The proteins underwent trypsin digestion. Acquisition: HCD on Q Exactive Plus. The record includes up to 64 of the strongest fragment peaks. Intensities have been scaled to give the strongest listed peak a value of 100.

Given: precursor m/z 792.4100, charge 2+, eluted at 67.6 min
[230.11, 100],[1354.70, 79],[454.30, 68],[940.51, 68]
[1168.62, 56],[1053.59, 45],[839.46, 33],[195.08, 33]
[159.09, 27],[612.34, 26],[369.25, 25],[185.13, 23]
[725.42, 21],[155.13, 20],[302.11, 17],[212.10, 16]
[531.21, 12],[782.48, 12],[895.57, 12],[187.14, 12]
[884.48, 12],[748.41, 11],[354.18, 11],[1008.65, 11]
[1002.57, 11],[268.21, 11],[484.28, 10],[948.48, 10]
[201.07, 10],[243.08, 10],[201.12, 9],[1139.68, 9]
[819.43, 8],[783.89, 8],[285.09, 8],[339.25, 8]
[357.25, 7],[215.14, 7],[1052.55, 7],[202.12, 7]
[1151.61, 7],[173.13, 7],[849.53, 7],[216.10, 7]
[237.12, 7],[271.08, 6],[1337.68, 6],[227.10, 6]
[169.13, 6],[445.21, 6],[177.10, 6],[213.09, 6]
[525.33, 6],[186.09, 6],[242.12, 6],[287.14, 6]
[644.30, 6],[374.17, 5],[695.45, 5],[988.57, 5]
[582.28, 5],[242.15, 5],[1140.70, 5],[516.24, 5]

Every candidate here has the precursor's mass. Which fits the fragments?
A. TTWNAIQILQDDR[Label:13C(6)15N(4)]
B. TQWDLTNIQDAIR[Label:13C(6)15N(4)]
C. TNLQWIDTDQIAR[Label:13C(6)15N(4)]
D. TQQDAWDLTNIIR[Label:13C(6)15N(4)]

Candidate B. Matches (b and y ions) = 1 for A, 13 for B, 4 for C and 4 for D.

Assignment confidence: 99%
Matched peaks: 185.13 is y1, 369.25 is y3, 484.28 is y4, 612.34 is y5, 725.42 is y6, 839.46 is y7, 940.51 is y8, 1053.59 is y9, 1168.62 is y10, 1354.70 is y11, 230.11 is b2, 531.21 is b4, 644.30 is b5, 1337.68 is y11-NH3, 212.10 is b2-H2O, 213.09 is b2-NH3, 202.12 is a2, 783.89 is precursor-NH3++, 187.14 is int LT-CO, 215.14 is int LT, 216.10 is int TN, 242.15 is int IQ, 302.11 is int WD, 159.09 is W immonium